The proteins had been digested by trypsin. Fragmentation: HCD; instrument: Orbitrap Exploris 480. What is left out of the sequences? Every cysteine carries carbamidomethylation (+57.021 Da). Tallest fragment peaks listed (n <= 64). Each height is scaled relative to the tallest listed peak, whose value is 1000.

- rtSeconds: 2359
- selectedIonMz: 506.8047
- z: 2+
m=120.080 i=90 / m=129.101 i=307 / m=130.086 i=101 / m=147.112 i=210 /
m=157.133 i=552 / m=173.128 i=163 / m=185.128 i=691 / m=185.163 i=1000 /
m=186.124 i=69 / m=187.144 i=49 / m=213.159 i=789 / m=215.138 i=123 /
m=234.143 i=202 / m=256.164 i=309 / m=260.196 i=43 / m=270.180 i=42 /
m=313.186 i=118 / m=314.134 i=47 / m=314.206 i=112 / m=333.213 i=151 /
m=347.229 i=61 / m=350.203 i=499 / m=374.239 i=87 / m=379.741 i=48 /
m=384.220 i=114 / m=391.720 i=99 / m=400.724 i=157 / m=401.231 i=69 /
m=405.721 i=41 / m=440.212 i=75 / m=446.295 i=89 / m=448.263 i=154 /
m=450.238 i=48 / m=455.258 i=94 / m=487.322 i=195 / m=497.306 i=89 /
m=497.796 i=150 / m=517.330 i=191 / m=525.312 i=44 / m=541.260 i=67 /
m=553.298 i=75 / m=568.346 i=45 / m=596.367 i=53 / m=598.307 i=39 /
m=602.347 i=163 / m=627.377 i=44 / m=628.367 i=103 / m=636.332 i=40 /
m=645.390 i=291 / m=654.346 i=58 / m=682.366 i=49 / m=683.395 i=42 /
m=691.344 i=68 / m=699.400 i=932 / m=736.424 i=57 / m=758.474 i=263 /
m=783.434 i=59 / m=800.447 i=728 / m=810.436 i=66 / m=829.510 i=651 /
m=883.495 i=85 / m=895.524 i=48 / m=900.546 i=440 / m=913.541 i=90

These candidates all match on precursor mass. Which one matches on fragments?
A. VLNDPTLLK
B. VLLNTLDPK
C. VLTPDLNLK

Final answer: C, VLTPDLNLK. b and y ions with a match: 6 for A, 5 for B and 11 for C.

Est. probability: 99%
Fragment assignments: y1 (147.112) | y2 (260.196) | y3 (374.239) | y4 (487.322) | y5 (602.347) | y6 (699.400) | y6^2+ (350.203) | y7 (800.447) | y7^2+ (400.724) | b2 (213.159) | b3 (314.206) | y1-H2O (129.101) | y1-NH3 (130.086) | y7-H2O^2+ (391.720) | y8-H2O (895.524) | y8-H2O^2+ (448.263) | a2 (185.163) | prec-H2O^2+ (497.796) | int(LT-CO) (187.144) | int(LT) (215.138) | int(TPD) (314.134) | int(PDLN) (440.212) | int(PDLNL) (553.298)